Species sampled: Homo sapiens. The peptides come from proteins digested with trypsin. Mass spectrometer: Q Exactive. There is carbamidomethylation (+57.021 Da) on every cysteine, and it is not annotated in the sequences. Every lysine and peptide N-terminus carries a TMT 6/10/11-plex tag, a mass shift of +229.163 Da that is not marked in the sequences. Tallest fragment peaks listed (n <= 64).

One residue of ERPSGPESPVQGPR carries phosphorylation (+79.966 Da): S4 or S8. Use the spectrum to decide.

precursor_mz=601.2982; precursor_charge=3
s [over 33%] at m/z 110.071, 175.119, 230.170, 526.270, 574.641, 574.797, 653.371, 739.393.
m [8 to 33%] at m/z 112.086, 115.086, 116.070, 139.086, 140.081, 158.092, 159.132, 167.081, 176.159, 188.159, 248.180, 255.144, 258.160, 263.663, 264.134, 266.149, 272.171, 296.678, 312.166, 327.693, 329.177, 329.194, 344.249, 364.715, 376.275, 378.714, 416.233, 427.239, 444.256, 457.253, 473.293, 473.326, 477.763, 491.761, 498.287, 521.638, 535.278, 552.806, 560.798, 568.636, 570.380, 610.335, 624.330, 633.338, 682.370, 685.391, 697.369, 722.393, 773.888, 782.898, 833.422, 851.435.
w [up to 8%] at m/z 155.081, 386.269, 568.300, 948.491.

It is on S8, making the peptide ERPSGPES[Phospho]PVQGPR. Putting the modification on S8 matches b5 2+ at 378.714, b6 2+ at 427.239 and b7 2+ at 491.761; putting it on S4 does not.

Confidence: high, 98%
Identified fragments:
230.170  tag ion
653.371  y6
175.119  y1
526.270  b8-H3PO4 2+
574.797  b9-H3PO4 2+
739.393  b5-NH3
568.636  precursor-H3PO4 3+
498.287  b2-NH3
112.086  immonium R-NH3
272.171  y2
255.144  y2-NH3
158.092  y1-NH3
457.253  y4
722.393  y7-H3PO4
851.435  y8-H3PO4
682.370  b4-NH3
624.330  b10-H3PO4 2+
312.166  y3-NH3
258.160  b2 2+
427.239  b6 2+
491.761  b7 2+
378.714  b5 2+
329.194  y3
948.491  y9-H3PO4